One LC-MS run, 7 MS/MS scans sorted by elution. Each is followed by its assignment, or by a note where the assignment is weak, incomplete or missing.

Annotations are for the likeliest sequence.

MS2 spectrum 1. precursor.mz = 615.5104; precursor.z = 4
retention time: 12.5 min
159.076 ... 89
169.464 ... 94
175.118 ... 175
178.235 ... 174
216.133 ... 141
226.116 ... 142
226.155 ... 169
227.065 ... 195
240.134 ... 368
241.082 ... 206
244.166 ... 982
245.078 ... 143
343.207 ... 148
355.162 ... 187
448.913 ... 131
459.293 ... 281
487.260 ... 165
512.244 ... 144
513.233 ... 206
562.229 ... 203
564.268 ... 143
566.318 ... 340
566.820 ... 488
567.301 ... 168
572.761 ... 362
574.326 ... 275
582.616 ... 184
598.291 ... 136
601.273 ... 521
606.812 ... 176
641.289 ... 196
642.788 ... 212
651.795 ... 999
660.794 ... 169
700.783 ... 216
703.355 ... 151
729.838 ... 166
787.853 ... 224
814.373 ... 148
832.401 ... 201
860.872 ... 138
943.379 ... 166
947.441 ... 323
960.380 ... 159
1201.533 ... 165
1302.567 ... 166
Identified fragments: 244.166 [y2] | 459.293 [y4] | 574.326 [y5] | 703.355 [y6] | 832.401 [y7] | 947.441 [y8] | 700.783 [y12^2] | 960.380 [b9] | 226.155 [y2-18] | 572.761 [y10-98^2] | 1201.533 [y11-98] | 601.273 [y11-98^2] | 1302.567 [y12-98] | 651.795 [y12-98^2] | 729.838 [y14-98^2] | 240.134 [b2-17] | 512.244 [b5-18] | 513.233 [b5-17] | 641.289 [b6-18] | 943.379 [b9-17] | 159.076 [internal TG] | 216.133 [internal KS] | 227.065 [internal ED-18] | 245.078 [internal ED]
Suggested sequence: QKSDAEEDGVTGS[+79.9663]QDEEDSKPK
Probability: 0.99
Could also be: none
Error: +4.2 ppm
Explained intensity: 62%

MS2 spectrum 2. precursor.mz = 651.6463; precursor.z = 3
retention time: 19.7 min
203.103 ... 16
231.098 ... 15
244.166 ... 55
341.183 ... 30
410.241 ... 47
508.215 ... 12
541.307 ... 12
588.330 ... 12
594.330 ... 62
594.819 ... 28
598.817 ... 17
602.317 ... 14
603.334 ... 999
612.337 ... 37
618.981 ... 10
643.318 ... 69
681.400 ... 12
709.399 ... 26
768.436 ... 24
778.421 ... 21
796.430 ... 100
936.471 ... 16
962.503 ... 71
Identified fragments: 796.430 [b8] | 778.421 [b8-18] | 618.981 [p-98^3]
Suggested sequence: RNGALLGNHVNHVNS[+79.9663]DR
Probability: 0.60
Could also be: none of these [0.40]

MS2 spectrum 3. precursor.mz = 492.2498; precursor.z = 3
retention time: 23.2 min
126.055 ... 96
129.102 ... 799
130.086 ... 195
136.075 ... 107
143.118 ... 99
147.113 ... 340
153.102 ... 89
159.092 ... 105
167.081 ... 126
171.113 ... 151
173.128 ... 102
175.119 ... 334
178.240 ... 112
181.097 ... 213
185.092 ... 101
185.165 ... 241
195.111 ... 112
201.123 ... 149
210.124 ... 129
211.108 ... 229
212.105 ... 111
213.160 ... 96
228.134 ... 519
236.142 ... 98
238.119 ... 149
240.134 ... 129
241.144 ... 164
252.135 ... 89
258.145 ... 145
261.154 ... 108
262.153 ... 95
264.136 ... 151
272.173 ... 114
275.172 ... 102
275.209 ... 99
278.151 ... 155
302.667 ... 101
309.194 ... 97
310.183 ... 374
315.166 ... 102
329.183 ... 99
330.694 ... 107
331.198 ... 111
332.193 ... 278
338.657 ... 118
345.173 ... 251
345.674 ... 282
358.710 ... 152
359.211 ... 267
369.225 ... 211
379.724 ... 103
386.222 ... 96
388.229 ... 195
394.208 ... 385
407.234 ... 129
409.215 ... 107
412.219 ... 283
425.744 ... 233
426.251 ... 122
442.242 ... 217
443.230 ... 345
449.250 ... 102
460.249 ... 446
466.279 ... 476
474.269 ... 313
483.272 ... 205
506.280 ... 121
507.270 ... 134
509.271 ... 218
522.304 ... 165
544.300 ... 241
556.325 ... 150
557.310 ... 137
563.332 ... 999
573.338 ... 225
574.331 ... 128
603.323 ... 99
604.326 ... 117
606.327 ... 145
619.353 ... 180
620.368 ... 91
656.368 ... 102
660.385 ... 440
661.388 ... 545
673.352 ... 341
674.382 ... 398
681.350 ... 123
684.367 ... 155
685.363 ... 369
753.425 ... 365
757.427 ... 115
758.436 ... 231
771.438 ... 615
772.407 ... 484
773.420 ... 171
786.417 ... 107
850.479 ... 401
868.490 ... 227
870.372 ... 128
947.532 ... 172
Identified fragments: 147.113 [y1] | 275.172 [y2] | 332.193 [y3] | 460.249 [y4] | 573.338 [y5] | 674.382 [y6] | 771.438 [y7] | 386.222 [y7^2] | 868.490 [y8] | 483.272 [y9^2] | 228.134 [b2] | 329.183 [b3] | 129.102 [y1-18] | 130.086 [y1-17] | 258.145 [y2-17] | 315.166 [y3-17] | 442.242 [y4-18] | 443.230 [y4-17] | 656.368 [y6-18] | 753.425 [y7-18] | 850.479 [y8-18] | 425.744 [y8-18^2] | 947.532 [y9-18] | 474.269 [y9-18^2] | 210.124 [b2-18] | 211.108 [b2-17] | 412.219 [b4-98] | 509.271 [b5-98] | 606.327 [b6-98]
Suggested sequence: VQTT[+79.9663]PPPTIQGQK
Probability: 0.98
Could also be: none
Error: +3.2 ppm
Explained intensity: 38%

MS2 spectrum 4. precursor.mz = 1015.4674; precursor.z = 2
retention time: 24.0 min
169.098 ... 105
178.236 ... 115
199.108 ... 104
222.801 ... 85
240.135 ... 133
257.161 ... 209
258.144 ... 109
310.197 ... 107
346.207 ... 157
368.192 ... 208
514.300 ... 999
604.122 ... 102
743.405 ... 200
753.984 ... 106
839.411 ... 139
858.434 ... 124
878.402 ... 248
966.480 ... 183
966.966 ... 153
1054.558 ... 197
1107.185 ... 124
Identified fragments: 346.207 [y3] | 514.300 [y5] | 743.405 [y7] | 858.434 [y8] | 1054.558 [y10] | 199.108 [b2] | 257.161 [y2-18] | 258.144 [y2-17] | 878.402 [b10-98] | 966.480 [p-98^2] | 169.098 [internal PA] | 240.135 [internal PAA] | 368.192 [internal QPAA]
Suggested sequence: TPGPPSSQGS[+79.9663]PVDTQPAAQK
Probability: 0.65
Could also be: TPGPPSS[+79.9663]QGSPVDTQPAAQK [0.15]; TPGPPS[+79.9663]SQGSPVDTQPAAQK [0.10]

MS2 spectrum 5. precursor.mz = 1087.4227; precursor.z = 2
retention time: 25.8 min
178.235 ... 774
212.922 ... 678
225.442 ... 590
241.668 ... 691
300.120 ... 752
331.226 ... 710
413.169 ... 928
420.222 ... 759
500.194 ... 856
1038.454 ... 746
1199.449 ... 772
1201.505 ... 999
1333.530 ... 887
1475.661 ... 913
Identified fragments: 420.222 [y4] | 300.120 [b3] | 500.194 [b5] | 1333.530 [y12-98] | 1038.454 [p-98^2] | 413.169 [internal PDEA]
Suggested sequence: SPDEATAADQES[+79.9663]EDDLSASR
Probability: 0.60
Could also be: none of these [0.40]

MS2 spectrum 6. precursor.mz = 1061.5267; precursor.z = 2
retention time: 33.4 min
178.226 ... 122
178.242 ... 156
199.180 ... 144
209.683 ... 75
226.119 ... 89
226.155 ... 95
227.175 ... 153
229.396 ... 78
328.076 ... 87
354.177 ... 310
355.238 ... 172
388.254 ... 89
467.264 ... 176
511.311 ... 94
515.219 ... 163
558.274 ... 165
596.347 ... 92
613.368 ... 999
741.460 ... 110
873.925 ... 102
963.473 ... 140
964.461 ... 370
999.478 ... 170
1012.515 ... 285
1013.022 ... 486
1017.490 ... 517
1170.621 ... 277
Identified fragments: 388.254 [y3] | 613.368 [y5] | 741.460 [y6] | 1170.621 [y10] | 227.175 [b2] | 355.238 [b3] | 596.347 [y5-17] | 199.180 [a2] | 1012.515 [p-98^2] | 226.119 [internal PQ] | 226.155 [internal KP] | 354.177 [internal PQQ] | 1013.022 [p-98^2+i]
Suggested sequence: LLQTTNNS[+79.9663]PMNSKPQQIK
Probability: 0.65
Could also be: LLQTT[+79.9663]NNSPMNSKPQQIK [0.10]; LLQT[+79.9663]TNNSPMNSKPQQIK [0.10]

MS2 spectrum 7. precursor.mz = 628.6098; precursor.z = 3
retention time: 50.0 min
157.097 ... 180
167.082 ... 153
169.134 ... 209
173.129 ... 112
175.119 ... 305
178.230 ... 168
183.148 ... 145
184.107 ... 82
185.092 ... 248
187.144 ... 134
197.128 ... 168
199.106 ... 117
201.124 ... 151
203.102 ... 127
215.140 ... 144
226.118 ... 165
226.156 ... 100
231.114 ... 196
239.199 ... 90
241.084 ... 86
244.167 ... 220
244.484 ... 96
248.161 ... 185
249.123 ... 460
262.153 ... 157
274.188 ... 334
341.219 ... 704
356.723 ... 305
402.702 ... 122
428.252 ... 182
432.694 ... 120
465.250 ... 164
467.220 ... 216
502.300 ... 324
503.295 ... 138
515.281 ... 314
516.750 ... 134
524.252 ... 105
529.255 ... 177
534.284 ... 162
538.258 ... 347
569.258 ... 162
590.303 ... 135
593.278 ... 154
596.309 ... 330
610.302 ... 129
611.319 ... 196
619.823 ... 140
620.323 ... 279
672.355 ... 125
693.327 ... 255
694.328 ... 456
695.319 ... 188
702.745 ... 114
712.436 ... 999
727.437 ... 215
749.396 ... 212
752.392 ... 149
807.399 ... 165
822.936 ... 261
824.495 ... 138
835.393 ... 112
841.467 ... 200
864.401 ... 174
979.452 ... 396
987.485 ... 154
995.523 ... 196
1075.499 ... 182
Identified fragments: 244.167 [y2] | 341.219 [y3] | 428.252 [y4] | 515.281 [y5] | 727.437 [y7] | 824.495 [y8] | 185.092 [b2] | 226.156 [y2-18] | 167.082 [b2-18] | 569.258 [b6-98] | 157.097 [a2]
Suggested sequence: SPSDLS[+79.9663]PES[+79.9663]PVLSSPPK
Probability: 0.60
Could also be: S[+79.9663]PSDLSPES[+79.9663]PVLSSPPK [0.25]; SPS[+79.9663]DLSPES[+79.9663]PVLSSPPK [0.05]

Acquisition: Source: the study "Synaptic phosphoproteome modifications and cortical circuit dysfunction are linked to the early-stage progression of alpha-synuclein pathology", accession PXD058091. Sample: Mus musculus. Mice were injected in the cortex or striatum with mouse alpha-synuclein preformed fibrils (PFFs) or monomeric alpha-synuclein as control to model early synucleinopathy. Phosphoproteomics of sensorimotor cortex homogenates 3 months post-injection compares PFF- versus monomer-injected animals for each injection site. Experimental condition: strain: C57; material: sensorimotor cortex homogenate; treatment: monomeric alpha-synuclein (control); time: 3 months post-injection; extract: phosphopeptide enrichment (PolyMAC). Cleaved with trypsin. Setup: Orbitrap Fusion Lumos, HCD.